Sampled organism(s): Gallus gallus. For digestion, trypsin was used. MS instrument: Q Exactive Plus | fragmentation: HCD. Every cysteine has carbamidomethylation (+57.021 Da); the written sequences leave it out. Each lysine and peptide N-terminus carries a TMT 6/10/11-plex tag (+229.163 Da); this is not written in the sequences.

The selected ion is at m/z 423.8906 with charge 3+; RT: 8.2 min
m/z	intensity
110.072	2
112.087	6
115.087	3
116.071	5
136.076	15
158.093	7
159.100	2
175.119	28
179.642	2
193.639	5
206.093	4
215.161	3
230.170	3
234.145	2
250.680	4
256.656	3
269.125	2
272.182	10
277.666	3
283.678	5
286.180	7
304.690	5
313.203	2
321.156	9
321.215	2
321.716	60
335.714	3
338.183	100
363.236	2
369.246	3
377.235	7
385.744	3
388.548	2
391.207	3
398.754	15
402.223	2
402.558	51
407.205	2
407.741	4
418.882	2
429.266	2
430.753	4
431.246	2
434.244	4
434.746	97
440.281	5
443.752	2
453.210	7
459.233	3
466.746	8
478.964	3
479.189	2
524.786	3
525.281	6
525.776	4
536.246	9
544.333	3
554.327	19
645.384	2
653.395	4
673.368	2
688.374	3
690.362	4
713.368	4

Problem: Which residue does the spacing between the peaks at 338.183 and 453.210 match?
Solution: A residue mass of 115.027, that of aspartate (D), matches the observed gap of 115.027.

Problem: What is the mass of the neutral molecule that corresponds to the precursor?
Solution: 1268.650 Da, found by subtracting 1.00728 from the m/z and multiplying the difference by 3.

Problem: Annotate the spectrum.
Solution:
175.119 y1 +R
338.183 y2 +Y
453.210 y3 +D
193.639 b1 2+ +R
286.180 b3 2+ +AN
335.714 b4 2+ +V
466.746 b6 2+ +M(+15.99)D
158.093 y1-NH3
321.156 y2-NH3
536.246 y4-CH4SO
440.281 b2-NH3
554.327 b3-NH3
277.666 b3-NH3 2+
653.395 b4-NH3
402.558 parent-CH4SO 3+
112.087 R-NH3 immonium
136.076 Y immonium
230.170 tag ion

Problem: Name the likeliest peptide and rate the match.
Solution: RANVM(+15.99)DYR (99%)

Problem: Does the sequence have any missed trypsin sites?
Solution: The count is 1, after R1.

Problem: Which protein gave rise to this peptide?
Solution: Ovotransferrin (P02789), residues 594 to 601 (other genes whose proteins hold it: 2).

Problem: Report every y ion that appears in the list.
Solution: y1, y2 and y3.